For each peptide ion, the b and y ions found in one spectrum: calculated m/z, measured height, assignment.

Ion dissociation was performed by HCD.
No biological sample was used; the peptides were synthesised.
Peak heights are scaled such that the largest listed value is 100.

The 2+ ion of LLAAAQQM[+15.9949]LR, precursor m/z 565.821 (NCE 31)
pk 175.119 42.7 [y1]
pk 227.175 62.7 [b2]
pk 288.203 9.0 [y2]
pk 298.213 35.7 [b3]
pk 369.250 8.2 [b4]
pk 381.700 17.6 [y6++]
pk 435.238 9.2 [y3]
pk 563.297 18.5 [y4]
pk 691.356 30.1 [y5]
pk 762.393 47.8 [y6]
pk 833.430 42.6 [y7]
pk 904.467 100.0 [y8]
pk 1017.551 24.9 [y9]

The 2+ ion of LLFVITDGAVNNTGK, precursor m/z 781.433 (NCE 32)
pk 147.113 6.7 [y1]
pk 204.134 7.0 [y2]
pk 227.175 100.0 [b2]
pk 305.182 11.0 [y3]
pk 352.190 1.2 [y7++]
pk 374.244 83.2 [b3]
pk 419.225 16.3 [y4]
pk 473.312 29.0 [b4]
pk 533.268 40.5 [y5]
pk 545.280 1.3 [y11++]
pk 586.396 3.1 [b5]
pk 632.336 19.6 [y6]
pk 687.444 1.3 [b6]
pk 703.373 8.3 [y7]
pk 760.395 45.3 [y8]
pk 875.422 33.6 [y9]
pk 930.529 1.4 [b9]
pk 976.469 87.4 [y10]
pk 1089.553 66.0 [y11]
pk 1188.622 25.6 [y12]
pk 1335.690 14.0 [y13]

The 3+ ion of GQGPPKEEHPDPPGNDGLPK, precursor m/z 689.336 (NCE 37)
pk 147.113 18.7 [y1]
pk 186.087 20.6 [b2]
pk 243.109 14.1 [b3]
pk 244.166 100.0 [y2]
pk 340.162 2.7 [b4]
pk 357.250 1.7 [y3]
pk 399.211 9.3 [y8++]
pk 414.271 11.0 [y4]
pk 437.214 1.3 [b5]
pk 447.738 37.1 [y9++]
pk 480.730 5.1 [b9++]
pk 565.309 1.4 [b6]
pk 586.770 12.7 [b11++]
pk 622.307 4.6 [y12++]
pk 635.297 5.2 [b12++]
pk 643.341 1.8 [y6]
pk 694.352 3.4 [b7]
pk 700.362 7.9 [y7]
pk 712.334 2.7 [b14++]
pk 769.355 1.5 [b15++]
pk 797.415 25.3 [y8]
pk 823.394 11.2 [b8]
pk 855.379 2.0 [b17++]
pk 863.923 2.6 [y16++]
pk 894.468 65.8 [y9]
pk 912.450 1.7 [y17++]
pk 940.961 1.7 [y18++]
pk 960.448 17.5 [b19++]
pk 960.453 17.5 [b9]
pk 1009.495 1.5 [y10]
pk 1057.506 1.3 [b10]
pk 1106.548 3.9 [y11]
pk 1172.533 12.3 [b11]

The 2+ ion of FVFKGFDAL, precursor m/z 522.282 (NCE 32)
pk 132.102 63.1 [y1]
pk 203.139 16.8 [y2]
pk 247.144 35.0 [b2]
pk 318.166 2.8 [y3]
pk 394.213 4.4 [b3]
pk 421.216 3.4 [b7++]
pk 522.307 3.8 [b4]
pk 579.329 5.8 [b5]
pk 650.351 19.7 [y6]
pk 726.397 7.9 [b6]
pk 797.419 100.0 [y7]
pk 841.424 28.7 [b7]
pk 896.488 11.7 [y8]
pk 912.461 12.5 [b8]

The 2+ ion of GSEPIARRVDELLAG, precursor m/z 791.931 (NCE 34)
pk 145.061 2.5 [b2]
pk 147.076 6.2 [y2]
pk 260.160 1.9 [y3]
pk 274.103 1.8 [b3]
pk 434.243 5.3 [b8++]
pk 541.291 100.0 [b10++]
pk 605.812 28.0 [b11++]
pk 655.383 50.4 [y12++]
pk 662.354 10.8 [b12++]
pk 718.896 17.7 [b13++]
pk 754.415 12.9 [b14++]
pk 763.420 4.4 [y14++]
pk 872.484 3.6 [y8]

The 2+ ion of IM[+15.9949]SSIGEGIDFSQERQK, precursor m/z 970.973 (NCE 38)
pk 261.127 71.5 [b2]
pk 348.159 13.2 [b3]
pk 431.272 10.3 [y3]
pk 435.191 9.3 [b4]
pk 560.315 13.7 [y4]
pk 775.406 26.3 [y6]
pk 922.474 100.0 [y7]
pk 1037.501 52.8 [y8]
pk 1207.607 50.3 [y10]
pk 1336.649 12.7 [y11]
pk 1393.671 93.8 [y12]
pk 1506.755 26.8 [y13]

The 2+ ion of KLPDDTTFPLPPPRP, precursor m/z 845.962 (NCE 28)
pk 116.071 8.6 [y1]
pk 242.186 20.3 [b2]
pk 272.172 4.3 [y2]
pk 454.266 7.0 [b4]
pk 466.277 22.4 [y4]
pk 563.330 100.0 [y5]
pk 569.293 6.0 [b5]
pk 676.414 5.7 [y6]
pk 725.372 81.4 [y13++]
pk 773.467 98.6 [y7]
pk 781.914 21.7 [y14++]
pk 788.430 13.5 [b14++]
pk 918.457 10.7 [b8]
pk 920.535 28.5 [y8]
pk 1021.583 20.0 [y9]
pk 1122.631 16.1 [y10]
pk 1128.594 16.4 [b10]
pk 1237.658 15.2 [y11]
pk 1449.737 32.8 [y13]